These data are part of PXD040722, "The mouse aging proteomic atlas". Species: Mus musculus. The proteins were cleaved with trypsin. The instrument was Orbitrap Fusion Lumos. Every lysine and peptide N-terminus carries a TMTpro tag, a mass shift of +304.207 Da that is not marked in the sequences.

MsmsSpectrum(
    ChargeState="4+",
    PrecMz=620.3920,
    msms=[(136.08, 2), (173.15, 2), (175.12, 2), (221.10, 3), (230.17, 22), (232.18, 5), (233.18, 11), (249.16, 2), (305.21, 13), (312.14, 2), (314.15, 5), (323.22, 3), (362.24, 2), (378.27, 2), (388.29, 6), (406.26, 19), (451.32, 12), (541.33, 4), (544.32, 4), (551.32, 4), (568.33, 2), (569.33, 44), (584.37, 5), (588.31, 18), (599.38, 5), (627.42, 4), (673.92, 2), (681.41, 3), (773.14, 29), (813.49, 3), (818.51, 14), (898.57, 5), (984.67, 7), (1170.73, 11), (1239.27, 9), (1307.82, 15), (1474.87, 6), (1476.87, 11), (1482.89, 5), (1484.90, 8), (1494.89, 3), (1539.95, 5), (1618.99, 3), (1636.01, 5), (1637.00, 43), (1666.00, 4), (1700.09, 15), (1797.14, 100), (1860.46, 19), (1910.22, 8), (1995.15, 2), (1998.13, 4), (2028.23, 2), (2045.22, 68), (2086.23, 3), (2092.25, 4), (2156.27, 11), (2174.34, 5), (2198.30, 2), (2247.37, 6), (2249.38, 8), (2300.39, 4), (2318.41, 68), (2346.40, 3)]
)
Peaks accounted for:
m/z 451.32: y(1)
m/z 984.67: y(3)
m/z 1170.73: y(5)
m/z 1700.09: y(7)
m/z 1797.14: y(8)
m/z 1910.22: y(9)
m/z 406.26: b(1)
m/z 569.33: b(2)
m/z 1494.89: b(8)
m/z 2028.23: b(10)
m/z 551.32: b(2)-H2O
m/z 1476.87: b(8)-H2O
m/z 378.27: a(1)
m/z 541.33: a(2)
m/z 627.42: int. PPK
m/z 136.08: imm Y
m/z 305.21: tag ion
Assignment: TYIPPKGETKK
ID confidence: 0.99
Share of listed intensity explained: 36%
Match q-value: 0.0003
Protein: High mobility group protein B1 (Hmgb1, P63158)
Location: 77-87
Measured neutral mass: 2477.539 Da
Order not fixed by the main ion series: P5-K6, G7-E8, T9-K10